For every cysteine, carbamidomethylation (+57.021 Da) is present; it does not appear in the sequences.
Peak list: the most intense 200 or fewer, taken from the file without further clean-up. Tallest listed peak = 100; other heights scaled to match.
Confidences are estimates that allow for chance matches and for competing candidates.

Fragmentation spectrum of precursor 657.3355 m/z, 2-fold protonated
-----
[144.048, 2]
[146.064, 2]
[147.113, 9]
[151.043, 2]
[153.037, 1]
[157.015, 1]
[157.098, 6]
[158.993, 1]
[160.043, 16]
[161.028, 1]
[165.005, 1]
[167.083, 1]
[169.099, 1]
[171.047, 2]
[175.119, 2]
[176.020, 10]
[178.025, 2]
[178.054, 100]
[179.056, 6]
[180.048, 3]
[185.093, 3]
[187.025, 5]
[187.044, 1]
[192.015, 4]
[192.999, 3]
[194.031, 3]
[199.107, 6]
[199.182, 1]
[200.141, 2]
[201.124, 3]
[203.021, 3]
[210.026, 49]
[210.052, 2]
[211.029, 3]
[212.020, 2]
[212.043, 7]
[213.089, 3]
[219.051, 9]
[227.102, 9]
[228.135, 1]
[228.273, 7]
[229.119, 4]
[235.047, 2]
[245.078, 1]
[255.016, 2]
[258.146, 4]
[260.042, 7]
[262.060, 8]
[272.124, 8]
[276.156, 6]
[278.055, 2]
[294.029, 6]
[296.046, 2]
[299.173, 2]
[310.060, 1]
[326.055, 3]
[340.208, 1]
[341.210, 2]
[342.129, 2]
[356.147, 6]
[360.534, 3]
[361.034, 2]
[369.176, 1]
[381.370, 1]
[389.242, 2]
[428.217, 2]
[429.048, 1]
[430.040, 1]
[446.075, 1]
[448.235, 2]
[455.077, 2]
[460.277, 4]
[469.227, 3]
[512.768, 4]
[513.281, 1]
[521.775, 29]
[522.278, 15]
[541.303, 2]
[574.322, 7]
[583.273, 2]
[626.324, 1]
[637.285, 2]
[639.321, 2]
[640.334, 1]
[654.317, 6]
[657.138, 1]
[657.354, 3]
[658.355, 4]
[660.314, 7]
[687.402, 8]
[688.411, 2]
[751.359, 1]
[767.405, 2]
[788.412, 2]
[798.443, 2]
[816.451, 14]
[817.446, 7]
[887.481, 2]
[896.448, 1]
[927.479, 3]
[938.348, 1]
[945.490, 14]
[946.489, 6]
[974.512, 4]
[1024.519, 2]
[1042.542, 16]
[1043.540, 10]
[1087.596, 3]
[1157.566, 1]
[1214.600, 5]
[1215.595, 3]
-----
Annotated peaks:
147.11 → y1
157.10 → b2
258.15 → y2-H2O
272.12 → b3
276.16 → y2
299.17 → LNA internal
342.13 → DPE internal
356.15 → PEE internal
369.18 → b4
389.24 → y3
428.22 → ELNA internal
460.28 → y4
469.23 → PEEL internal
512.77 → y9-H2O²⁺
521.78 → y9²⁺
522.28 → y9²⁺ iso1
574.32 → y5
583.27 → PEELN internal
687.40 → y6
688.41 → y6 iso1
798.44 → y7-H2O
816.45 → y7
927.48 → y8-H2O
945.49 → y8
946.49 → y8 iso1
1024.52 → y9-H2O
1042.54 → y9
1043.54 → y9 iso1
1157.57 → y10
1214.60 → y11
1215.60 → y11 iso1
Potential peptides:
* VGDPEELNAIEK, almost certain
PTMs: none | Elemental formula: C56H92N14O22 | Precursor mass error: +4.1 ppm | Explained intensity: 34% | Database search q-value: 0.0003 | Observed mass: 1312.656 Da

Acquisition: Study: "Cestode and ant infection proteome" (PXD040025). In terms of species, the sample is from Temnothorax nylanderi. Protein digestion was performed with trypsin. Spectra from Q Exactive HF, fragmentation method HCD.